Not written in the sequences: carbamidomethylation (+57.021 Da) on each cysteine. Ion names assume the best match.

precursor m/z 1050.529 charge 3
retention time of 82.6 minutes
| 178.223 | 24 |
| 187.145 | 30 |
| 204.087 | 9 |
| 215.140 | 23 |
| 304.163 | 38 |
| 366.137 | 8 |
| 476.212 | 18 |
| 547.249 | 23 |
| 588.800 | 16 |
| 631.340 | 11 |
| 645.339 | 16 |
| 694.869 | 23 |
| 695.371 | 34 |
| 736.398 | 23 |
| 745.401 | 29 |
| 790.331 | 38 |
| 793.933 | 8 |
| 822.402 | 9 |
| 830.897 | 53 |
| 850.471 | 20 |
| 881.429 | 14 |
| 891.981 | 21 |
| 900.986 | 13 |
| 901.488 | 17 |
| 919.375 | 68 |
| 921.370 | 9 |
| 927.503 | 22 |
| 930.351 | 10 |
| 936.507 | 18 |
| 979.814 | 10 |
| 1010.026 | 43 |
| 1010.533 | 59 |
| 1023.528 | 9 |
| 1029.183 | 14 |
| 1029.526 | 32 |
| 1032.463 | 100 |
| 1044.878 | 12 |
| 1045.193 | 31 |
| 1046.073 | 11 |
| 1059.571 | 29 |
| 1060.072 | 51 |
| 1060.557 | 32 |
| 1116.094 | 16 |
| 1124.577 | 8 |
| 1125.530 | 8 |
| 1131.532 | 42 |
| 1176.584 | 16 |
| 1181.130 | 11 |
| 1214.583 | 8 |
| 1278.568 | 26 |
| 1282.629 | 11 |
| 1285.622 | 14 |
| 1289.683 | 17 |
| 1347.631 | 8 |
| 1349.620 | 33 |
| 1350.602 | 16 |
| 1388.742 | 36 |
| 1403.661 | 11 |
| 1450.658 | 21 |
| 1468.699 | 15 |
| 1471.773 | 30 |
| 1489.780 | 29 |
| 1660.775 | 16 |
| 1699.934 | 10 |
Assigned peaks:
| m/z | ion |
|---|---|
| 304.163 | y2 |
| 476.212 | y4 |
| 547.249 | y5 |
| 790.331 | y7 |
| 919.375 | y8 |
| 1032.463 | y9 |
| 1131.532 | y10 |
| 1278.568 | y11 |
| 1349.620 | y12 |
| 1450.658 | y13 |
| 1660.775 | y15 |
| 830.897 | y15^2 |
| 881.429 | y16^2 |
| 1124.577 | y20^2 |
| 1347.631 | y24^2 |
| 215.140 | b2 |
| 1176.584 | b10 |
| 588.800 | b10^2 |
| 1289.683 | b11 |
| 645.339 | b11^2 |
| 1388.742 | b12 |
| 694.869 | b12^2 |
| 1489.780 | b13 |
| 745.401 | b13^2 |
| 793.933 | b14^2 |
| 1699.934 | b15 |
| 850.471 | b15^2 |
| 900.986 | b16^2 |
| 936.507 | b17^2 |
| 1010.026 | b18^2 |
| 1059.571 | b19^2 |
| 1116.094 | b20^2 |
| 1471.773 | b13-H2O |
| 736.398 | b13-H2O^2 |
| 891.981 | b16-H2O^2 |
| 927.503 | b17-H2O^2 |
| 187.145 | a2 |
| 695.371 | b12^2 iso1 |
| 901.488 | b16^2 iso1 |
| 1010.533 | b18^2 iso1 |
| 1060.072 | b19^2 iso1 |
Possible sequences:
- TILQMSLDHHIVTPLTAM[Oxidation]VIENEAGDER	99%
Chemical formula: C134H221N37O46S2
Monoisotopic mass: 3148.5533 Da
Cleavages seen: 18 of 27
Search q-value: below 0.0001
Order taken from the database: T1-I2, L3-Q4, M5-D8, N22-E23, G25-D26, E27-R28

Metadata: Cleavage enzyme: trypsin. Fragmentation: HCD; instrument: Orbitrap Fusion Lumos.